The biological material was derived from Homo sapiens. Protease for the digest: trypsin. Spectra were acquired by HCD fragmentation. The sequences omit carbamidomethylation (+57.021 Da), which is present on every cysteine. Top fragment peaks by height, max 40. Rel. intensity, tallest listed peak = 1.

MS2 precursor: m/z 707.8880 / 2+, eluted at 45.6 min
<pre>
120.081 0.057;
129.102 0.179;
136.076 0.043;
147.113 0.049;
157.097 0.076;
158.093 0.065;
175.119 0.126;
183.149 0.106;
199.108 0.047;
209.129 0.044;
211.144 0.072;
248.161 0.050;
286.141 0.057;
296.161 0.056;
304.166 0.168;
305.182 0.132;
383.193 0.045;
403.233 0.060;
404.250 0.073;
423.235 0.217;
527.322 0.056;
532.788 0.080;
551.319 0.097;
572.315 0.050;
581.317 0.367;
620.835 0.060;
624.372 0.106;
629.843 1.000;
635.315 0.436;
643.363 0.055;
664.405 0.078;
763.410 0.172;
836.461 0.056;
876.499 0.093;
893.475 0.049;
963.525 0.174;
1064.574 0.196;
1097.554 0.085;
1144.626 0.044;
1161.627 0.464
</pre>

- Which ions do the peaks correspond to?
  y1+ +R (175.119), y3+ +TF (423.235), y5+ +PD (635.315), y6+ +K (763.410), y7+ +L (876.499), y8+ +S (963.525), y9+ +T (1064.574), y9++ (532.788), y10+ +P (1161.627), y10++ (581.317), y11++ +P (629.843), b1+ +(carb)-L (157.097), b11++ (620.835), y1-NH3+ (158.093), y10-H2O++ (572.315), a1+ (129.102), internal PT (199.108), internal PTS (286.141), internal PPT (296.161), internal PPTS (383.193), internal PTSLK (527.322), internal PPTSLK (624.372), imm F (120.081)

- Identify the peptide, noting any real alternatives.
  (carb)-LPPTSLKPDTFR
Chance of being right: 0.99
Next best: none

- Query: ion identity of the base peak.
  m/z 629.843 is identified as y11++, representing the last 11 residues (PPTSLKPDTFR), charge 2+.

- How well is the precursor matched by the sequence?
  m/z (calc) = 707.8881; error = -0.1 ppm.

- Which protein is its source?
  COMM domain-containing protein 5 (COMMD5, Q9GZQ3), residues 99 to 110.

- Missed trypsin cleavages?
  No site was missed.